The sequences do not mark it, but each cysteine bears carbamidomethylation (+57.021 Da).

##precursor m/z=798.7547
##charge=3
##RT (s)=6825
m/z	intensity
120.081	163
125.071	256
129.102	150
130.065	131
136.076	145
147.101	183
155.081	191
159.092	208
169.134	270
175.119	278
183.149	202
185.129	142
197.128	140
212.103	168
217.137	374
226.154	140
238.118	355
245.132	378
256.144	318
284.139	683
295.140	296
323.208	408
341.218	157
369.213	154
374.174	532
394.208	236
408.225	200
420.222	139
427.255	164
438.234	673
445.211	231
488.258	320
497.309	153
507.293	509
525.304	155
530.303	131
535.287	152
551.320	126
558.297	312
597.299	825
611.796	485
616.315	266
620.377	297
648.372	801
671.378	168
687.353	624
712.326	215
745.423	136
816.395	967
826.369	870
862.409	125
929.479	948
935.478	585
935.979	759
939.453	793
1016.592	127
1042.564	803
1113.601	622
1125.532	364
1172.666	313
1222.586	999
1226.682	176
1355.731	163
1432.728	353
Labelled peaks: y1 +R 175.119, y5 597.299, y6 +D 712.326, y7 +N 826.369, y8 +L 939.453, y9 +W 1125.532, y10 +P 1222.586, y10 2+ 611.796, y12 +PL 1432.728, y16 2+ 935.478, b6 525.304, b12 1172.666, b5-H2O 394.208, b6-H2O 507.293, a2 129.102, a3 226.154, a6 497.309, GPG internal 212.103, PPK internal 323.208, PGTI internal 369.213, PPKD internal 438.234, PPKDP internal 535.287, PKDPL internal 551.320, PPKDPL internal 648.372, Imm-Y 136.076, Imm-W 159.092, y16 2+ isotope 935.979
Suggested sequence: VGPGTIPPKDPLPWLNDGTTYR
How sure: 0.99
Close rivals: none close
Chemical formula: C110H168N28O32 | Share of listed intensity explained: 49% | Bond coverage: 9 of 21 | Source protein: Uncharacterized protein (CHLRE_12g545850v5, A8IY81) | Location: 191-212 | Organism: Chlamydomonas reinhardtii | Measured neutral mass: 2393.242 Da

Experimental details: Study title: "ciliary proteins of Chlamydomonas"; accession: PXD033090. Species of origin: Chlamydomonas reinhardtii. The digesting enzyme was trypsin. Fragmentation: HCD; instrument: Q Exactive HF.